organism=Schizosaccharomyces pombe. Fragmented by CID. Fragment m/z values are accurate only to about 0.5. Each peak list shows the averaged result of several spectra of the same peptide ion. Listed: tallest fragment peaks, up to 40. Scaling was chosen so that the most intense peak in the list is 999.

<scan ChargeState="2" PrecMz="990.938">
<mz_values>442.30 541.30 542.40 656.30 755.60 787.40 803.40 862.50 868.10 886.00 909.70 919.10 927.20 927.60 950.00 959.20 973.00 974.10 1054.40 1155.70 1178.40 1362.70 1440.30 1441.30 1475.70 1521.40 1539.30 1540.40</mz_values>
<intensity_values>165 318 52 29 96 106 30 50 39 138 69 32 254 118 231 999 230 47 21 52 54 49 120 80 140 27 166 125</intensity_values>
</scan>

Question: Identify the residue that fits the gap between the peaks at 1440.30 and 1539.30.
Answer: The gap comes to 99.00. The residue that fits is valine (V), residue mass 99.07.

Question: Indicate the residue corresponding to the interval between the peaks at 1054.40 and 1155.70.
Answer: A difference of 101.30 is observed; it matches threonine (T), residue mass 101.05.

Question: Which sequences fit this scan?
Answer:
- YEDM[Oxidation]SPSTHNM[Oxidation]DVPVVK	99%

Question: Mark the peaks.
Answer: 442.30 y4 | 541.30 y5 | 656.30 y6 | 803.40 y7 | 1054.40 y9 | 1155.70 y10 | 787.40 y14++ | 909.70 y16++ | 927.20 b8 | 1178.40 b10 | 1440.30 b12 | 1539.30 b13 | 1521.40 b13-H2O | 542.40 y5 iso1 | 1441.30 b12 iso1 | 1540.40 b13 iso1

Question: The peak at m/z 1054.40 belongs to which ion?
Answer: m/z: 1054.40 | Ion: y9 | Description: the last 9 residues (HNMDVPVVK), charge 1+

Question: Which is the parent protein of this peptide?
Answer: Eukaryotic translation initiation factor 5A-1 (tif51a, P56289), residues 71 to 87; the same sequence is also encoded elsewhere (other genes: 1).